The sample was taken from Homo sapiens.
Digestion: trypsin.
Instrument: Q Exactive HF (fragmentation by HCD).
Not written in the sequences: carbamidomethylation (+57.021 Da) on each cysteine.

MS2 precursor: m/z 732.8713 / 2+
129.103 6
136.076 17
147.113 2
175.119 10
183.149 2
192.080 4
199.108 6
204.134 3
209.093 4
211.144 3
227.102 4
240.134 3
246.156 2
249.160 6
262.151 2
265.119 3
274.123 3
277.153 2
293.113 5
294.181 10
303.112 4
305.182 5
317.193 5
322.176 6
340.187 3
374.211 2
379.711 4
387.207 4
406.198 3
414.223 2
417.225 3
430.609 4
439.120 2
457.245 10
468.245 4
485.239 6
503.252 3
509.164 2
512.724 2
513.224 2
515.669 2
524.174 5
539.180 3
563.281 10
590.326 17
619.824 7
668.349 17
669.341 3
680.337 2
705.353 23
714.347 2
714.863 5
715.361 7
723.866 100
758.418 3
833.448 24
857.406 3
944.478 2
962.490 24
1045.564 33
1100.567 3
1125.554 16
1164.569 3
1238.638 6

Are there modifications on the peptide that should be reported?
No, none to report.

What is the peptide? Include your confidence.
EPLYEKDSSVAAR (prob. 0.99)

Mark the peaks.
Y immonium 136.076, y1 175.119, internal-PL-CO 183.149, a2 199.108, b2-H2O 209.093, internal-PL 211.144, b2 227.102, y2 246.156, internal-LY-CO 249.160, internal-YE-CO 265.119, internal-LY 277.153, internal-YE 293.113, y3 317.193, b3-H2O 322.176, b3 340.187, internal-LYE 406.198, y8^2 417.225, b4-H2O 485.239, b4 503.252, y10^2 563.281, y6 590.326, y11^2 619.824, y12^2 668.349, y7 705.353, prec-H2O^2 723.866, y8 833.448, b7-H2O 857.406, y9-H2O 944.478, y9 962.490, y10 1125.554, y11 1238.638

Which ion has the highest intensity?
It is prec-H2O^2 at m/z 723.866: the whole peptide after loss of water.

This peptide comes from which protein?
Cleavage and polyadenylation specificity factor subunit 5 (NUDT21, O43809), residues 51 to 63.

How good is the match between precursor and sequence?
The calculated m/z is 732.8701, so the error is +1.7 ppm.

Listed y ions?
y1, y2, y3, y6, y7, y8, y9, y10, y11 and y12.